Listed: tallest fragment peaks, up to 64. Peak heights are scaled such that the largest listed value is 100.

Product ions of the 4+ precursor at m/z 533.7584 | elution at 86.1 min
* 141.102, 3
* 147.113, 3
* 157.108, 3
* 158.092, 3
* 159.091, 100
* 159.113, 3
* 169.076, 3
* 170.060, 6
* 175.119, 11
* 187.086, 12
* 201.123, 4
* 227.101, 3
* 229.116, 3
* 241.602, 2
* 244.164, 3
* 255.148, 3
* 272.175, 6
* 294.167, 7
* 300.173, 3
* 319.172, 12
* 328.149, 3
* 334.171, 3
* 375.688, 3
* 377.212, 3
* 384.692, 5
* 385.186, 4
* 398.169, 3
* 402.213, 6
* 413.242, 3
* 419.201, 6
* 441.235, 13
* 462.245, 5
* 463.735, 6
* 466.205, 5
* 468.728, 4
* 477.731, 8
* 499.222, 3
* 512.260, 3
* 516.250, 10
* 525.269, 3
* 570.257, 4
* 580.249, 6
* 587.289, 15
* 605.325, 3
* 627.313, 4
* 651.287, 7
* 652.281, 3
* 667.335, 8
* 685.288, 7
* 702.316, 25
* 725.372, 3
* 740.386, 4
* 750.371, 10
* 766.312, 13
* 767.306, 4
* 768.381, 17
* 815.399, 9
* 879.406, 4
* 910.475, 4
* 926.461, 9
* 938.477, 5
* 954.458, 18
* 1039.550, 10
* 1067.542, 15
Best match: RHFPETWLWLDANM[+15.9949]GSR
Est. probability: 99%
Modifications: oxidation on M14 | Calculated mass: 2131.0058 Da | Mass error: -0.6 ppm | Bonds covered: 13 of 16 | Protein match: CD109 antigen (CD109, A0A3Q2H3X2) | Protein positions: 763-779 | Order not fixed by the main ion series: R1-H2, P4-E5, G15-S16
Fragment matches:
* 141.102, 3 unassigned
* 147.113, 3 unassigned
* 157.108, 3 y1-H2O
* 158.092, 3 y1-NH3
* 159.091, 100 imm. W
* 159.113, 3 unassigned
* 169.076, 3 unassigned
* 170.060, 6 unassigned
* 175.119, 11 y1
* 187.086, 12 unassigned
* 201.123, 4 internal-LD-CO
* 227.101, 3 internal-PE
* 229.116, 3 internal-LD
* 241.602, 2 unassigned
* 244.164, 3 unassigned
* 255.148, 3 unassigned
* 272.175, 6 internal-WL-CO
* 294.167, 7 b2
* 300.173, 3 internal-WL
* 319.172, 12 y3
* 328.149, 3 internal-PET
* 334.171, 3 b5^2+
* 375.688, 3 b6-H2O^2+
* 377.212, 3 unassigned
* 384.692, 5 b6^2+
* 385.186, 4 unassigned
* 398.169, 3 unassigned
* 402.213, 6 unassigned
* 413.242, 3 a3
* 419.201, 6 unassigned
* 441.235, 13 b3
* 462.245, 5 unassigned
* 463.735, 6 unassigned
* 466.205, 5 y4
* 468.728, 4 b7-H2O^2+
* 477.731, 8 b7^2+
* 499.222, 3 unassigned
* 512.260, 3 unassigned
* 516.250, 10 y5-CH4SO
* 525.269, 3 b8-H2O^2+
* 570.257, 4 unassigned
* 580.249, 6 y5
* 587.289, 15 y6-CH4SO
* 605.325, 3 unassigned
* 627.313, 4 b9^2+
* 651.287, 7 y6
* 652.281, 3 unassigned
* 667.335, 8 b5
* 685.288, 7 unassigned
* 702.316, 25 y7-CH4SO
* 725.372, 3 unassigned
* 740.386, 4 a6
* 750.371, 10 b6-H2O
* 766.312, 13 y7
* 767.306, 4 unassigned
* 768.381, 17 b6
* 815.399, 9 y8-CH4SO
* 879.406, 4 y8
* 910.475, 4 unassigned
* 926.461, 9 a7
* 938.477, 5 unassigned
* 954.458, 18 b7
* 1039.550, 10 a8
* 1067.542, 15 b8

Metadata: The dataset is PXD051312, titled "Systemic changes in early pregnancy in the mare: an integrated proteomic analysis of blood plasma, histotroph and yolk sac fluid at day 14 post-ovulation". Sample species: Equus caballus. The protein sample was treated with trypsin for digestion. Fragmentation used: HCD.